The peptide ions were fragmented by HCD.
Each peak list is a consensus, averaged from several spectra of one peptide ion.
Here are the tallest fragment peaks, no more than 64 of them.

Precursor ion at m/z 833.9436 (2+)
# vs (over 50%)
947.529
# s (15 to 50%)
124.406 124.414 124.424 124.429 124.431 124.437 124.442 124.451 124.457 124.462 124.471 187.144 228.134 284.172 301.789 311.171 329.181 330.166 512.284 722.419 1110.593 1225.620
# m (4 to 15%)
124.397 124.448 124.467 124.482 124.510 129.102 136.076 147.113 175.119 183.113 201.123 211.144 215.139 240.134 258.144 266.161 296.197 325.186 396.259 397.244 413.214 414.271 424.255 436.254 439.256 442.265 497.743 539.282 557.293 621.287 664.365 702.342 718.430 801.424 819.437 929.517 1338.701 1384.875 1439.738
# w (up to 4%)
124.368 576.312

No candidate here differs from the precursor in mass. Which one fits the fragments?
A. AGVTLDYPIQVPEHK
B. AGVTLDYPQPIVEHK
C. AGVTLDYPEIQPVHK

The answer is B.

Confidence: confident
What each peak is: 129.102 [y1-H2O+], 136.076 [imm(Y)], 147.113 [y1+], 183.113 [int(VT-H2O)], 187.144 [int(TL-CO)], 201.123 [int(VT)], 211.144 [int(PI)], 215.139 [int(TL)], 228.134 [b3+], 240.134 [int(GVT-H2O)], 258.144 [int(GVT)], 266.161 [y2-H2O+], 284.172 [y2+], 311.171 [b4-H2O+], 329.181 [b4+], 330.166 [int(TLD)], 413.214 [y3+], 414.271 [a5+], 424.255 [b5-H2O+], 436.254 [int(PQPI)], 439.256 [int(PIVE)], 442.265 [b5+], 512.284 [y4+], 539.282 [b6-H2O+], 557.293 [b6+], 576.312 [int(PIVEH)], 664.365 [int(PQPIVE)], 702.342 [b7-H2O+], 722.419 [y6+], 929.517 [y8-H2O+], 947.529 [y8+], 1110.593 [y9+], 1225.620 [y10+], 1338.701 [y11+], 1439.738 [y12+]